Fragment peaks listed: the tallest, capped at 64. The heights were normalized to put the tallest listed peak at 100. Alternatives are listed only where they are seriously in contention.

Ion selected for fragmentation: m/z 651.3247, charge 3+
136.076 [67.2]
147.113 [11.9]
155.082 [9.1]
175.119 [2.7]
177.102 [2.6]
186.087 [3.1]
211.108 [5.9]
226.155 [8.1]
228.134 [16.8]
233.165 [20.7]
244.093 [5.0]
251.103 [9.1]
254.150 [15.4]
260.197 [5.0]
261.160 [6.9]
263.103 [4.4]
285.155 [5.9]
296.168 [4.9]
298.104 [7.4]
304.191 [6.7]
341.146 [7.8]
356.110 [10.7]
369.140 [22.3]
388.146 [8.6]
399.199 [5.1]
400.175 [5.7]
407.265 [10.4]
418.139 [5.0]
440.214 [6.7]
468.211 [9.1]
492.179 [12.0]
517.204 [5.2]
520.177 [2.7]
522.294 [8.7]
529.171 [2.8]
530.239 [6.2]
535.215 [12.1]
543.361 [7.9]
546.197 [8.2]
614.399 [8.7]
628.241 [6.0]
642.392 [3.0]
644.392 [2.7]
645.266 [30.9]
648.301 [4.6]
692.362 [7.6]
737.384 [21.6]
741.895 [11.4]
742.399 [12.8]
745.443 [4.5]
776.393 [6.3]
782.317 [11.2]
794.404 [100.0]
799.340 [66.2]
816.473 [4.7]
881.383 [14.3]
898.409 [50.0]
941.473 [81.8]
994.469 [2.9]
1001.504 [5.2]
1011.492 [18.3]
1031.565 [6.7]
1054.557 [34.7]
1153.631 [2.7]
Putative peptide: VQGNMDPGVLFGSQDFIK
Confidence: 99%
Other candidates: -
PTMs: none
Calculated monoisotopic mass: 1950.9509 Da
Precursor mass error: +0.7 ppm
Explained intensity: 67%
Cleavages seen: 14 of 17
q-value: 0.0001
From protein: Uroporphyrinogen decarboxylase (hemE, P54224)
Position in protein: 287-304
Protein's organism: Synechocystis sp.
Measured neutral mass: 1950.952 Da
Stretches of unproven order: V1-Q2, P7-G8, S13-Q14
Explained peaks:
136.076 [67.2] none
147.113 [11.9] y_1
155.082 [9.1] internal PG
175.119 [2.7] none
177.102 [2.6] none
186.087 [3.1] internal QG
211.108 [5.9] b_2-17
226.155 [8.1] none
228.134 [16.8] b_2
233.165 [20.7] internal LF-28
244.093 [5.0] internal QD
251.103 [9.1] none
254.150 [15.4] internal PGV
260.197 [5.0] y_2
261.160 [6.9] internal LF
263.103 [4.4] internal DF
285.155 [5.9] b_3
296.168 [4.9] none
298.104 [7.4] none
304.191 [6.7] none
341.146 [7.8] none
356.110 [10.7] none
369.140 [22.3] none
388.146 [8.6] internal GSQD
399.199 [5.1] b_4
400.175 [5.7] none
407.265 [10.4] y_3
418.139 [5.0] internal GNMD
440.214 [6.7] none
468.211 [9.1] none
492.179 [12.0] none
517.204 [5.2] none
520.177 [2.7] none
522.294 [8.7] y_4
529.171 [2.8] none
530.239 [6.2] b_5
535.215 [12.1] none
543.361 [7.9] none
546.197 [8.2] none
614.399 [8.7] none
628.241 [6.0] b_6-17
642.392 [3.0] none
644.392 [2.7] none
645.266 [30.9] b_6
648.301 [4.6] none
692.362 [7.6] none
737.384 [21.6] y_6
741.895 [11.4] none
742.399 [12.8] none
745.443 [4.5] none
776.393 [6.3] y_7-18
782.317 [11.2] b_8-17
794.404 [100.0] y_7
799.340 [66.2] b_8
816.473 [4.7] none
881.383 [14.3] b_9-17
898.409 [50.0] b_9
941.473 [81.8] y_8
994.469 [2.9] b_10-17
1001.504 [5.2] none
1011.492 [18.3] b_10
1031.565 [6.7] none
1054.557 [34.7] y_9
1153.631 [2.7] y_10

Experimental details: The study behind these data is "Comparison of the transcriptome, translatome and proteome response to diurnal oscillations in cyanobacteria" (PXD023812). The origin of the sample is Synechocystis sp. PCC 6803 substr. GT-I. The sample: strain: PCC 6803 substrain GT-I; material: cells; medium: BG-11; setting: turbidostat photobioreactor, artificial day-night light regime, 7% CO2. The digestion used trypsin. The instrument was Q Exactive HF, and the fragmentation method was HCD.